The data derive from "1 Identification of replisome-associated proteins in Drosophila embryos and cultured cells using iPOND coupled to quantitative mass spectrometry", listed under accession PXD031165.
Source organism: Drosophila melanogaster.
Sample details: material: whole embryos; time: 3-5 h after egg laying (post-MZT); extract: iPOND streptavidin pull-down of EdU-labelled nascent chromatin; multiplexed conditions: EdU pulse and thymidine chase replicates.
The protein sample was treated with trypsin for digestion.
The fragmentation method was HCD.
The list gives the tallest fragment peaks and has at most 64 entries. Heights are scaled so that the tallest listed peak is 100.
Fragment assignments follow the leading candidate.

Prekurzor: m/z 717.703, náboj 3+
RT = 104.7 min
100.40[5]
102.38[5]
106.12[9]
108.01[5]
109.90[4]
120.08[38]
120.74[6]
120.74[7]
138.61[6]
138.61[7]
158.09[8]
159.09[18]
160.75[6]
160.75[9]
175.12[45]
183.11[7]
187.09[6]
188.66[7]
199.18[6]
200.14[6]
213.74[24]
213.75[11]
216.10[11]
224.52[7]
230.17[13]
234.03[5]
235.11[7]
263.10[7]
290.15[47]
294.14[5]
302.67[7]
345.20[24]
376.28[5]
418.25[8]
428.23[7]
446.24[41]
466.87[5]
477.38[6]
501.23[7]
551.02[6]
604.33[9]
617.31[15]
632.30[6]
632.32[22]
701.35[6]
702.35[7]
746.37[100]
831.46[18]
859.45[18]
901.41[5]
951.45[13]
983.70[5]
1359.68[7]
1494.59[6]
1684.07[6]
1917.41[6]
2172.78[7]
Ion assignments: 120.08 (imm. F); 158.09 (y1-NH3+); 159.09 (imm. W); 175.12 (y1+); 216.10 (TN internal); 230.17 (cleaved tag); 235.11 (DF-CO internal); 263.10 (DF internal); 290.15 (y2+); 345.20 (b1+); 418.25 (a2+); 428.23 (b2-H2O+); 446.24 (b2+); 501.23 (y4-NH3+); 604.33 (a3+); 632.30 (y5+); 632.32 (b3+); 746.37 (b4+); 831.46 (a5+); 859.45 (b5+); 951.45 (y8+)
Assignment: [TMT6plex]-DTWNLLLDFATNIDDR, near certain
Modified residues: a TMT 6/10/11-plex tag on the N-terminus
Monoisotopic mass: 2150.0847 Da
Cleavages seen: 9 of 15
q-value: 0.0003
Neutral mass: 2150.087 Da